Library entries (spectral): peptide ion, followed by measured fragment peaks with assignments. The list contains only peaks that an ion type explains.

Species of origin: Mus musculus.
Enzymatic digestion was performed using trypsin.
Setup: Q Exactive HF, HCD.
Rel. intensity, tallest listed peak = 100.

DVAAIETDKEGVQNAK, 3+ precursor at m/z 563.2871
129.10 18 y(1)-H2O
130.09 7 y(1)-NH3
147.11 11 y(1)
187.11 100 a(2)
201.12 3 y(2)-NH3
215.10 19 b(2)
218.15 13 y(2)
256.17 4 AAI internal
286.14 10 b(3)
357.18 3 b(4)
545.28 4 y(10)++
600.80 3 y(11)-H2O++
601.29 3 y(11)-NH3++
616.34 5 y(6)
666.34 3 y(12)++
666.84 3 y(12)++ isotope
737.38 5 y(14)++
737.88 7 y(14)++ isotope
745.38 3 y(7)
1089.55 3 y(10)
Confidence: 99%

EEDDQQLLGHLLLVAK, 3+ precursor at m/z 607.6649
129.10 77 y(1)-H2O
130.09 56 y(1)-NH3
147.11 67 y(1)
200.14 33 y(2)-H2O
201.12 48 y(2)-NH3
218.15 97 y(2)
231.10 45 a(2)
241.08 100 b(2)-H2O
308.17 30 LGH internal
317.22 37 y(3)
356.11 32 b(3)-H2O
397.27 34 y(7)++
421.26 22 LLGH internal
425.78 60 y(8)++
430.30 22 y(4)
471.14 22 b(4)-H2O
482.32 39 y(9)++
538.86 21 y(10)++
543.39 23 y(5)
594.38 22 y(11)-NH3++
656.47 38 y(6)
658.41 21 y(12)-NH3++
850.55 54 y(8)
963.64 21 y(9)
Confidence: 99%

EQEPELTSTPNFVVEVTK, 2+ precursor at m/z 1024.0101
120.08 13 immonium F
129.10 20 y(1)-H2O
130.09 9 y(1)-NH3
147.11 12 y(1)
230.15 6 y(2)-H2O
240.10 100 b(2)-H2O
241.08 18 b(2)-NH3
248.16 34 y(2)
258.11 37 b(2)
338.13 32 EPE-H2O internal
340.19 59 PEL internal
347.23 16 y(3)
356.14 10 EPE internal
359.17 26 PNF internal
369.14 22 b(3)-H2O
387.15 11 b(3)
441.23 20 PELT internal
458.24 23 PNFV internal
466.19 8 b(4)-H2O
476.27 35 y(4)
557.31 14 PNFVV internal
575.34 33 y(5)
595.24 12 b(5)-H2O
674.41 8 y(6)
686.35 16 PNFVVE internal
821.48 8 y(7)
1032.57 54 y(9)
1133.62 12 y(10)
1220.65 23 y(11)
1321.71 24 y(12)
1434.79 12 y(13)
Confidence: 90%

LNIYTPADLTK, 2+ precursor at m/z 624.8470
129.10 23 y(1)-H2O
130.09 9 y(1)-NH3
136.08 32 immonium Y
141.10 6 PA-CO internal
147.11 11 y(1)
169.10 5 PA internal
187.14 6 LT-CO internal
197.13 9 LT-H2O internal
200.14 24 a(2)
201.12 10 DL-CO internal
211.11 24 b(2)-NH3
215.14 6 LT internal
228.13 100 b(2)
229.12 4 DL internal
248.16 7 y(2)
284.12 20 PAD internal
341.22 23 b(3)
361.24 10 y(3)
385.17 4 TPAD internal
397.21 8 PADL internal
476.27 7 y(4)
498.26 8 PADLT internal
644.36 46 y(6)
727.40 5 y(7)-H2O
745.41 24 y(7)
890.47 6 y(8)-H2O
908.47 21 y(8)
1021.56 10 y(9)
Confidence: 99%